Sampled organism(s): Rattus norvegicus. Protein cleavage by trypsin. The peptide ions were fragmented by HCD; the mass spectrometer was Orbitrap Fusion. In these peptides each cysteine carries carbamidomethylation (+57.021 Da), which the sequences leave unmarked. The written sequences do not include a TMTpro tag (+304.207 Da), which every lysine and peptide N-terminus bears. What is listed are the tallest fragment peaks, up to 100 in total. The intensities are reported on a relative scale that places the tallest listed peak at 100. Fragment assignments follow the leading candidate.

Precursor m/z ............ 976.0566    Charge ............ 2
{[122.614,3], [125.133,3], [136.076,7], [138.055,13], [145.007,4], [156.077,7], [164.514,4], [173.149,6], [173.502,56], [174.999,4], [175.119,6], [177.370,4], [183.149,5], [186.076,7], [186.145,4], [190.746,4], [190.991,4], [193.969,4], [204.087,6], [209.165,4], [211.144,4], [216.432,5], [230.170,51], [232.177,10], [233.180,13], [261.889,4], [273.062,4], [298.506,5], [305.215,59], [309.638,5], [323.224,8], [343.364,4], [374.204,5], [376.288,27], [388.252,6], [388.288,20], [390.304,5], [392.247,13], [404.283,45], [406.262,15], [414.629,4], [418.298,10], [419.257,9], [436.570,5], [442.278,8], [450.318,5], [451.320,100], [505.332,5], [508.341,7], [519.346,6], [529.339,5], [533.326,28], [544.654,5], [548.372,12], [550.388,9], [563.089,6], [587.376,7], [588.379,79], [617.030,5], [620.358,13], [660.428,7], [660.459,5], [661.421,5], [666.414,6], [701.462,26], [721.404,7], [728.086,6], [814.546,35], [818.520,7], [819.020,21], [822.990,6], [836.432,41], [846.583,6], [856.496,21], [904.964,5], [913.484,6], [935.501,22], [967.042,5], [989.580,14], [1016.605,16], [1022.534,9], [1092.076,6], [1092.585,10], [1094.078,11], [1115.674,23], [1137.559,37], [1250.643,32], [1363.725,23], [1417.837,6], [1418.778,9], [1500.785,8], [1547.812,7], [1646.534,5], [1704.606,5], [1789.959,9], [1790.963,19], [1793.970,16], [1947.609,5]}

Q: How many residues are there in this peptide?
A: Residue count: 12.

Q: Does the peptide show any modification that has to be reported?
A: No modifications to list.

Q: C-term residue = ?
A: Lysine (K).

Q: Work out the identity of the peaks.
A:
mz,ion
451.32,y1
588.38,y2
701.46,y3
814.55,y4
1016.61,y6
1115.67,y7
1418.78,y10
1547.81,y11
404.28,b1
533.33,b2
620.36,b3
721.40,b4
836.43,b5
935.50,b6
1022.53,b7
1137.56,b8
1250.64,b9
1363.73,b10
1500.79,b11
376.29,a1
505.33,a2
967.04,parent-H2O++
305.22,cleaved tag

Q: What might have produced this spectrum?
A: VESTDVSDLLHK
ID confidence: high

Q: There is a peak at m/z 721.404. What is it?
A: m/z: 721.404 | Ion: b4 | Description: the first 4 residues (VEST), charge 1+

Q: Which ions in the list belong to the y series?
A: y1, y2, y3, y4, y6, y7, y10 and y11.

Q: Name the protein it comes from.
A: Proteasome subunit beta type-8 (Psmb8, P28064), residues 259 to 270.

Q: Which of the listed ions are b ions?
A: b1, b2, b3, b4, b5, b6, b7, b8, b9, b10 and b11.